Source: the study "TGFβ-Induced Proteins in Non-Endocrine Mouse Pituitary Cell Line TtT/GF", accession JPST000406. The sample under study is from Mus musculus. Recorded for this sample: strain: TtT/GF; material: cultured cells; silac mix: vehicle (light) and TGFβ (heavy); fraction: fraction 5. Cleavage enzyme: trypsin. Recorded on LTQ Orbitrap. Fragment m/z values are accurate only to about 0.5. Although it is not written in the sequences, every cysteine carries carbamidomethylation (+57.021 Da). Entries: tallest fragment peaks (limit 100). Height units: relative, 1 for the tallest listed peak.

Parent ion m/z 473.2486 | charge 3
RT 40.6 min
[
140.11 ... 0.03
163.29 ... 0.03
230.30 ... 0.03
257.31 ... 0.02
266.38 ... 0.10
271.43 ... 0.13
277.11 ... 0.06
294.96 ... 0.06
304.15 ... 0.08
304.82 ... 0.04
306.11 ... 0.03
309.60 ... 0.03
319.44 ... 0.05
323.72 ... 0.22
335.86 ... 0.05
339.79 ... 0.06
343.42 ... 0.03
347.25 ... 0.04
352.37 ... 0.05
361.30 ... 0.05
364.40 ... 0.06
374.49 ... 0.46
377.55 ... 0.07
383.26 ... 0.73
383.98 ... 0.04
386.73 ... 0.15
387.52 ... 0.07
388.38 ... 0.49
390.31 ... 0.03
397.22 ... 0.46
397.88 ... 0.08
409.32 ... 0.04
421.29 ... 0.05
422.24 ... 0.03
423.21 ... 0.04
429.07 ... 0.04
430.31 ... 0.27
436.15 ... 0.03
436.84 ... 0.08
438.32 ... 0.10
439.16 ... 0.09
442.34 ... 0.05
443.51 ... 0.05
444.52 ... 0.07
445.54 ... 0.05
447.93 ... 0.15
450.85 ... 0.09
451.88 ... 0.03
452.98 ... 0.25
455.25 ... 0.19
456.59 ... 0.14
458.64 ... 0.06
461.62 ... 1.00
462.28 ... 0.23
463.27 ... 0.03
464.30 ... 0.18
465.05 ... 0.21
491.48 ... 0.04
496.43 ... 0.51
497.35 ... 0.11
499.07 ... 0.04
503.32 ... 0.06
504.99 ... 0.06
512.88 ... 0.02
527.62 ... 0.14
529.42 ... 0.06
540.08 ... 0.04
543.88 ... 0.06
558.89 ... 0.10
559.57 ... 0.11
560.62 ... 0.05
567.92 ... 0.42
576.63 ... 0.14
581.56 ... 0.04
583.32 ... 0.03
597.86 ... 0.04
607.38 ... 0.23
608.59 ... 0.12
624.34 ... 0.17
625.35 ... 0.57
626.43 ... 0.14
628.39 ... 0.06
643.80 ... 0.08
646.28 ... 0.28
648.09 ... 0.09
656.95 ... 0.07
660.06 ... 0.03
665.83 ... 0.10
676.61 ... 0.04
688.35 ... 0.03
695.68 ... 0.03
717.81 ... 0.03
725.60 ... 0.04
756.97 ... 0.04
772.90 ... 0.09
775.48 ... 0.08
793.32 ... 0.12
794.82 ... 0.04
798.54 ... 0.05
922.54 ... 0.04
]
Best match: SPR(+6)PDSFETEIK(+6)
Confidence: 99%
PTMs: a heavy SILAC label on R3 and a heavy SILAC label on K12 | Calculated mass: 1416.7288 Da | Backbone bonds with an ion: 7 of 11 | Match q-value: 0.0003 | Source protein: Rab3 GTPase-activating protein non-catalytic subunit (Rab3gap2, Q8BMG7) | Protein's organism: Mus musculus
Annotation: 461.62 (b8²⁺), 625.35 (y5), 496.43 (y4), 388.38 (b7-H2O²⁺), 397.22 (b7²⁺), 567.92 (b10-H2O²⁺), 646.28 (b6), 430.31 (y7²⁺), 607.38 (y5-H2O), 323.72 (b6²⁺), 624.34 (b11-H2O²⁺), 386.73 (y6²⁺), 576.63 (b10²⁺), 626.43 (y5+i), 793.32 (b7), 497.35 (y4+i), 266.38 (y2), 665.83 (y11²⁺), 347.25 (b3), 922.54 (b8)